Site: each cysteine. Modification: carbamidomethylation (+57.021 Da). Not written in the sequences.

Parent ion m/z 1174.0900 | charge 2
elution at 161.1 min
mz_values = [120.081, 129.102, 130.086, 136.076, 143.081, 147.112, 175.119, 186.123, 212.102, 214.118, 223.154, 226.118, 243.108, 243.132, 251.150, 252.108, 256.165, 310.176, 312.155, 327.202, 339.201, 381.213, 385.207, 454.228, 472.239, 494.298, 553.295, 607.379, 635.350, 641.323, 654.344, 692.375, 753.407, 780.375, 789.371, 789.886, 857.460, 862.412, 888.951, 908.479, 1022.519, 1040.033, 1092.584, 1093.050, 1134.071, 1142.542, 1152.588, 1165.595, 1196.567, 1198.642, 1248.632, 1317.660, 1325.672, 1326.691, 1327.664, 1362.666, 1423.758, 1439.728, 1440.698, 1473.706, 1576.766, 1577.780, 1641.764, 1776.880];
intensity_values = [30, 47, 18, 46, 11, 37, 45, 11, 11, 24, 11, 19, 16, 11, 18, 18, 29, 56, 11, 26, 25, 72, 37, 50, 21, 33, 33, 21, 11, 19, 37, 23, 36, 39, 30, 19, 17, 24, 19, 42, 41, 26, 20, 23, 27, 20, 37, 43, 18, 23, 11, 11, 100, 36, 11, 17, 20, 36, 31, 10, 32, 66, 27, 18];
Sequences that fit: {"(carb)-VLESVTVHNPENQSYLIAYK": "very high"}
Calculated monoisotopic mass: 2346.1856 Da | Precursor error: -8.6 ppm | Bonds covered: 17 of 19 | From protein: Wings apart-like protein homolog (WAPL, Q7Z5K2) | Location: 857-876 | Taxon: Homo sapiens | Order not fixed by the main ion series: T6-V7, P10-E11
Marked peaks: 1325.672 y11+; 381.213 y3+; 1577.780 b14+; 310.176 y2+; 454.228 b4-H2O+; 129.102 y1-H2O+; 136.076 imm(Y); 1165.595 precursor-NH3++; 908.479 b8+; 1022.519 b9+; 780.375 b14-H2O++; 654.344 b6-H2O+; 147.112 y1+; 385.207 b3+; 1439.728 y12+; 753.407 b7-H2O+; 553.295 b5-H2O+; 494.298 y4+; 1576.766 y13+; 789.371 b14++; 256.165 b2+; 862.412 b15-NH3++; 472.239 b4+; 607.379 y5+; 888.951 y15++; 1776.880 y15+; 252.108 HN internal; 130.086 y1-NH3+; 1362.666 b12+; 857.460 y7+; 243.108 NQ internal; 143.081 b1+; 212.102 NP internal; 1248.632 b11+; 243.132 LE internal; 1473.706 b13-NH3+

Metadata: Species of origin: Homo sapiens. Sample details: run type: fraction series; strain: HEK293; material: cells; dose: 250 µg peptide; fraction: 03. Enzymatic digestion was performed using trypsin. MS/MS fragmentation: HCD.